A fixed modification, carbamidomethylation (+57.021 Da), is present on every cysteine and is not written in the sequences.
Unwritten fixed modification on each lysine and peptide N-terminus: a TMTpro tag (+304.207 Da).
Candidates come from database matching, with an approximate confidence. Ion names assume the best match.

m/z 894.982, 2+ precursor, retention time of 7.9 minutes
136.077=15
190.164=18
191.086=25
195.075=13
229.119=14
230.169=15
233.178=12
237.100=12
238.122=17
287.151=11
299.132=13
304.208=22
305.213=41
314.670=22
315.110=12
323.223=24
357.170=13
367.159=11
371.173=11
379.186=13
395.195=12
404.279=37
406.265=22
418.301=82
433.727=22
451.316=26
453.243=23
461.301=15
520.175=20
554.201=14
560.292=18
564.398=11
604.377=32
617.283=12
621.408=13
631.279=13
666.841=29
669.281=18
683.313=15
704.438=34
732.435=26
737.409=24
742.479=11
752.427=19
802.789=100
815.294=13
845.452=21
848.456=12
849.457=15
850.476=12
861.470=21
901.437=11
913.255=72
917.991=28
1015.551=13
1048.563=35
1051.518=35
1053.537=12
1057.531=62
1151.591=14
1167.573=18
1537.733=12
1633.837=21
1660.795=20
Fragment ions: immonium Y = 136.077 | tag ion = 305.213 | b1 = 418.301 | y1 = 451.316 | b2 = 604.377 | a3 = 704.438 | b3 = 732.435 | y4 = 845.452 | b6 = 1015.551 | y6 = 1057.531 | y7-H2O = 1167.573
Best match: LWQPDACYK - 98%
Calculated mass: 1787.9526 Da; Intensity explained: 26%; Bond coverage: 6 of 8; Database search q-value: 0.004; Protein: Anillin (ANLN, Q9NQW6); Organism: Homo sapiens

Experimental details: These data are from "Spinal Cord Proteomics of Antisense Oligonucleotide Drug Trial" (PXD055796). Taxonomy: Homo sapiens. The sample: run type: fraction series; material: spinal cord tissue; extract: high-pH reversed-phase peptide fraction; fraction: 23. Digested with trypsin. Spectra from Orbitrap Astral, fragmentation method HCD.